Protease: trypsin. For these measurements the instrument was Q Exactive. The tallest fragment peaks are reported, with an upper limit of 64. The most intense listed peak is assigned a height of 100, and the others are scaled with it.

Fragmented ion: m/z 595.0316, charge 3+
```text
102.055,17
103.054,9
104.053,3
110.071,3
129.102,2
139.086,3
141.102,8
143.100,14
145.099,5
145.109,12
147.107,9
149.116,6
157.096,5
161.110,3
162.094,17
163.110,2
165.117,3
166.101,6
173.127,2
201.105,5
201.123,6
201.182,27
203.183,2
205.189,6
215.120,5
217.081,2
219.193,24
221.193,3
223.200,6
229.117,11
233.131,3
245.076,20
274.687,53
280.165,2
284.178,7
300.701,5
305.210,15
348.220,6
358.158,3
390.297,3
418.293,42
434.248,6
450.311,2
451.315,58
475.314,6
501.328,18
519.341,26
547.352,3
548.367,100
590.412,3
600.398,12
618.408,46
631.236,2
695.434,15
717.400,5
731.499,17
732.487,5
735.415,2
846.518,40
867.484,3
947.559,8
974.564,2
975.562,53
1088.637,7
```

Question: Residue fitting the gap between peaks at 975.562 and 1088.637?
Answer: Between the peaks lies a gap of 113.075, matching leucine or isoleucine (L/I), for which the residue mass is 113.084.

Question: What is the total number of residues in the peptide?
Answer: It contains 10 residues.

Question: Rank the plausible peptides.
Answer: [iTRAQ8plex]-ITVIDEIFPK[iTRAQ8plex] (0.99)

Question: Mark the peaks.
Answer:
m/z 102.055: imm(E)
m/z 173.127: int(TV-CO)
m/z 201.123: int(TV)
m/z 217.081: int(DE-CO)
m/z 229.117: int(ID)
m/z 245.076: int(DE)
m/z 274.687: y2++
m/z 305.210: intact tag
m/z 348.220: y3++
m/z 358.158: int(IDE)
m/z 390.297: a1
m/z 418.293: b1
m/z 451.315: y1
m/z 501.328: b2-H2O
m/z 519.341: b2
m/z 548.367: y2
m/z 590.412: a3
m/z 600.398: b3-H2O
m/z 618.408: b3
m/z 695.434: y3
m/z 731.499: b4
m/z 846.518: b5
m/z 947.559: a6
m/z 975.562: b6
m/z 1088.637: b7